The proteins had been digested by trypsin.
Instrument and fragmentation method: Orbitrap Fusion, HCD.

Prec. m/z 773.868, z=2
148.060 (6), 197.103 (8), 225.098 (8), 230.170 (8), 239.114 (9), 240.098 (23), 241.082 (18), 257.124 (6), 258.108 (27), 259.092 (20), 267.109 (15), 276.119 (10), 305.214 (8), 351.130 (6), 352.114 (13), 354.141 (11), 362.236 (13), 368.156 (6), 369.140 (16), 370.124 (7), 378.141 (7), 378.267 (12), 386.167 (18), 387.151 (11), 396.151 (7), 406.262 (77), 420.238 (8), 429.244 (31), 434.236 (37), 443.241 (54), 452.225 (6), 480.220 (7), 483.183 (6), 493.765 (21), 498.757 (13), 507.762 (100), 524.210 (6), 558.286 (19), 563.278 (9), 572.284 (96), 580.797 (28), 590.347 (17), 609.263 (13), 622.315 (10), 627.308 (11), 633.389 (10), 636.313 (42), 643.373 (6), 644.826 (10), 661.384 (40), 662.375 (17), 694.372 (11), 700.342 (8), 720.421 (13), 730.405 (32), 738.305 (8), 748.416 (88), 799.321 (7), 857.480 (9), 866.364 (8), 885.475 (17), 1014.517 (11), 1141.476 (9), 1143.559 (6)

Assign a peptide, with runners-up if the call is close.
[TMTpro]-TPSASHEEQQE (99%)

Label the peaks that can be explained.
148.06 [y(1)], 276.12 [y(2)], 799.32 [y(6)], 1141.48 [y(10)], 406.26 [b(1)], 590.35 [b(3)], 661.38 [b(4)], 748.42 [b(5)], 885.48 [b(6)], 443.24 [b(6)^2], 1014.52 [b(7)], 507.76 [b(7)^2], 1143.56 [b(8)], 572.28 [b(8)^2], 636.31 [b(9)^2], 700.34 [b(10)^2], 258.11 [y(2)-H2O], 259.09 [y(2)-NH3], 386.17 [y(3)-H2O], 387.15 [y(3)-NH3], 643.37 [b(4)-H2O], 730.41 [b(5)-H2O], 434.24 [b(6)-H2O^2], 498.76 [b(7)-H2O^2], 563.28 [b(8)-H2O^2], 627.31 [b(9)-H2O^2], 378.27 [a(1)], 633.39 [a(4)], 720.42 [a(5)], 857.48 [a(6)], 197.10 [internal-SH-CO], 225.10 [internal-SH], 239.11 [internal-HE-CO], 257.12 [internal-QQ], 267.11 [internal-HE], 354.14 [internal-SHE], 378.14 [internal-HEE-H2O], 396.15 [internal-HEE], 480.22 [internal-PSASH], 483.18 [internal-SHEE], 524.21 [internal-HEEQ], 609.26 [internal-PSASHE], 305.21 [whole tag]

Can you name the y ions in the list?
y1, y2, y6 and y10.

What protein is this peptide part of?
Small glutamine-rich tetratricopeptide repeat-containing protein alpha (Sgta, O70593), residues 304 to 314.